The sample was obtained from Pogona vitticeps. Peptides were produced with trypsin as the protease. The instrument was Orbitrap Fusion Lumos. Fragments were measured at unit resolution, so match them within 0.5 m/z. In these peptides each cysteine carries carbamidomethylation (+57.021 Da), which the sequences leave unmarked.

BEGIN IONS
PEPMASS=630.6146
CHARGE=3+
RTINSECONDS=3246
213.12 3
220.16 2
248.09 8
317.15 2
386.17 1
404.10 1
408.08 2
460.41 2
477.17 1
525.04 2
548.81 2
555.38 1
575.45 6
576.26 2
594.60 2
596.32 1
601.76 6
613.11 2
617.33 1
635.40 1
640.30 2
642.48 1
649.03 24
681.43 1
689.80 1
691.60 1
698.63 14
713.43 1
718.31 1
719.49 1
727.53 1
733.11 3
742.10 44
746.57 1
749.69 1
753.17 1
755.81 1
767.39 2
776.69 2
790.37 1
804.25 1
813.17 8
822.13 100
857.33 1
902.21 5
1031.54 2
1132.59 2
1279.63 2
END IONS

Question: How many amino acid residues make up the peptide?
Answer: Length: 15 residues.

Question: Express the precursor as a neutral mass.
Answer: 1888.822 Da, which is the difference m/z − 1.00728 multiplied by 3.

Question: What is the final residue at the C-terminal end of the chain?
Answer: Arginine, R.

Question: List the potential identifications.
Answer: SCCSVFTEEMSQRLR
How sure: confident, 99%

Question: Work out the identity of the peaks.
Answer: 220.16 = a_2 | 248.09 = b_2 | 575.45 = y_9^2+ | 601.76 = y_14^3+ | 649.03 = y_10^2+ | 698.63 = y_11^2+ | 733.11 = y_12-H2O^2+ | 742.10 = y_12^2+ | 813.17 = y_13-H2O^2+ | 822.13 = y_13^2+ | 902.21 = y_14^2+ | 1132.59 = y_9-NH3

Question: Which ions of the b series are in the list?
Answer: b2.

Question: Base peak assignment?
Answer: The peak at m/z 822.13 comes from y_13^2+, that is, the last 13 residues (CSVFTEEMSQRLR), charge 2+.

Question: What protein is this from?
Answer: Glutamate receptor (LOC110088229, A0A6J0V3G7), residues 455 to 469.